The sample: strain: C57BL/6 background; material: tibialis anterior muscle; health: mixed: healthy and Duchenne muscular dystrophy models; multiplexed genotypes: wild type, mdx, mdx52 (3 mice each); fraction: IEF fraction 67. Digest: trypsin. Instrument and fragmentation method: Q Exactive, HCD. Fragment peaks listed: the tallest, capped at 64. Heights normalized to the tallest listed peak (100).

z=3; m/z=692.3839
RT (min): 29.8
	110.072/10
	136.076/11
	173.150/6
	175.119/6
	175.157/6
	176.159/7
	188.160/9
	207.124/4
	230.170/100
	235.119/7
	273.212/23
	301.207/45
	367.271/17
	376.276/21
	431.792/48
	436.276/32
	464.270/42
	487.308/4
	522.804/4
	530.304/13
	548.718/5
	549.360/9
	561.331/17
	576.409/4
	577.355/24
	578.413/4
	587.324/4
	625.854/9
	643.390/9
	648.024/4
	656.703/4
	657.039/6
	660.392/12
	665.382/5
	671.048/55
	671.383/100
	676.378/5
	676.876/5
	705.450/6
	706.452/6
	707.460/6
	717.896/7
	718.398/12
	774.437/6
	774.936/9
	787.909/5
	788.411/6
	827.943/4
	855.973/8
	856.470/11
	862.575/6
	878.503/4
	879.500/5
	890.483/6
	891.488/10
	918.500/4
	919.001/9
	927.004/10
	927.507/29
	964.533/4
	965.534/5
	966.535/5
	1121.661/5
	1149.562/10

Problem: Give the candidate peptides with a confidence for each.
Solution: (tmt)-AYLM(ox)TEGSDEK(tmt)K(tmt), probability 0.99

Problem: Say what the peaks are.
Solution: y1 +K(tmt) = 376.276; y2++ +K(tmt) = 367.271; y3 +E = 862.575; y3++ = 431.792; y6 +GSD = 1121.661; y6++ = 561.331; y7++ +E = 625.854; y8++ +T = 676.378; b1 +(tmt)-A = 301.207; b2 +Y = 464.270; b3 +L = 577.355; b4-CH4SO = 660.392; b6-CH4SO = 890.483; b9-CH4SO = 1149.562; a1 = 273.212; a2 = 436.276; a3 = 549.360; precursor-CH4SO+++ = 671.048; Imm-Y = 136.076; intact tag = 230.170; precursor-CH4SO+++ isotope = 671.383; y8++ isotope = 676.876

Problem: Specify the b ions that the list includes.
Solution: b1, b2 and b3.

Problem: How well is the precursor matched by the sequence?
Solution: m/z calculated: 692.3814. Resulting error: +3.6 ppm.